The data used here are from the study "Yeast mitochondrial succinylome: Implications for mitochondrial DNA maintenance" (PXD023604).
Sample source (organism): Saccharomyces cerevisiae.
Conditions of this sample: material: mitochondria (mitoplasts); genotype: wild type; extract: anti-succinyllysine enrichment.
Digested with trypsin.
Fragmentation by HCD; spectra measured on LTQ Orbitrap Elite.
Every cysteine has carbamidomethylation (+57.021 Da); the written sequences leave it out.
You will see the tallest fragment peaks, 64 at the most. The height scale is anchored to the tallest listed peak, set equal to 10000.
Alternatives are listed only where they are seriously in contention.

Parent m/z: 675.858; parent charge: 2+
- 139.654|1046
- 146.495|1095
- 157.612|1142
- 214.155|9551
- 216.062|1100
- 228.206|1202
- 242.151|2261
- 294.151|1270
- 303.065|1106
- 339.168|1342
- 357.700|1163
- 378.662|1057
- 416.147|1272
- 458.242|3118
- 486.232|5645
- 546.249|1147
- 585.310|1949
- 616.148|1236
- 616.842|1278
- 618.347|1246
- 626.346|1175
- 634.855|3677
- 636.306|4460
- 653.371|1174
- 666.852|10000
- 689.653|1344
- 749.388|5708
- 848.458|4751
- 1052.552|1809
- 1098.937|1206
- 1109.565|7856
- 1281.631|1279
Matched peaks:
y2+ +M(ox)K: 294.151
y4+ +NK(succ): 636.306
y5+ +L: 749.388
y6+ +V: 848.458
y8+ +GF: 1052.552
y9+ +G: 1109.565
b2+ +QI: 242.151
b4-NH3+: 339.168
b5-NH3+: 486.232
b6-NH3+: 585.310
a2+: 214.155
prec-H2O++: 666.852
Interpretation: QIGGFVLNK(succ)M(ox)K (confidence 0.90)
Theoretical neutral mass: 1349.7013 Da
Share of listed intensity explained: 67%
Bonds covered: 6 of 10
Taxon: Saccharomyces cerevisiae
Termini: one end was not made by the enzyme